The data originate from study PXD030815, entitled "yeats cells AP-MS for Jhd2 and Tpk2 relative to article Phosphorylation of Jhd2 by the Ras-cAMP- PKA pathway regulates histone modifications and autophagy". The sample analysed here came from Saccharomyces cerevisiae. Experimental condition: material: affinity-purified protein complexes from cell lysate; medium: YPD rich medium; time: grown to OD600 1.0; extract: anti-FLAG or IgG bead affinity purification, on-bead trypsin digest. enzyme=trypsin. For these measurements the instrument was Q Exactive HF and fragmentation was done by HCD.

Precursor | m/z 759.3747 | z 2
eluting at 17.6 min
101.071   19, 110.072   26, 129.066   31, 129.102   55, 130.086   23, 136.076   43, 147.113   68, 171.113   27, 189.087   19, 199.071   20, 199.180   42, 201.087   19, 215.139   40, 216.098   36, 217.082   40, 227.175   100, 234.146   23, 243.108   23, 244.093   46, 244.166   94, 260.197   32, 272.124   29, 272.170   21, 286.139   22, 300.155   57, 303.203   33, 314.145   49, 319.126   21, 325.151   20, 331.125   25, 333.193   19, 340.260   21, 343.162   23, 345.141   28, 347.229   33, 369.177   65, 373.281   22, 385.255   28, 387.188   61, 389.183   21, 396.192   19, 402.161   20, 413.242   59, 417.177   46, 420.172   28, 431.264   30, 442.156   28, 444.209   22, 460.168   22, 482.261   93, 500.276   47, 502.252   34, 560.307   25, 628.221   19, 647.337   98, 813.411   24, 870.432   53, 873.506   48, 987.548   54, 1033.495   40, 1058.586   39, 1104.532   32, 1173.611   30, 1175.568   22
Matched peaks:
mz,ion
147.113,y1+ +K
303.203,y3+ +GV
431.264,y4+ +Q
560.307,y5+ +E
647.337,y6+ +S
873.506,y8+ +LL
987.548,y9+ +N
1058.586,y10+ +A
1173.611,y11+ +D
129.066,b2+ +AG
244.093,b3+ +D
345.141,b4+ +T
460.168,b5+ +D
129.102,y1-H2O+
130.086,y1-NH3+
442.156,b5-H2O+
628.221,b7-NH3+
101.071,a2+
216.098,a3+
402.161,TDAN internal
Sequence: AGDTDANLLSEQGVK
Posterior probability: 0.99
Runners-up: none in contention
Mods: none; Elemental formula: C62H104N18O26; Theoretical neutral mass: 1516.7369 Da; Source protein: Thymidylate synthase (CDC21, P06785); Species: Saccharomyces cerevisiae; Neutral mass: 1516.735 Da; Peptide ends: one end was not made by the enzyme; Residues whose order the peaks leave open: A1-G2, G13-V14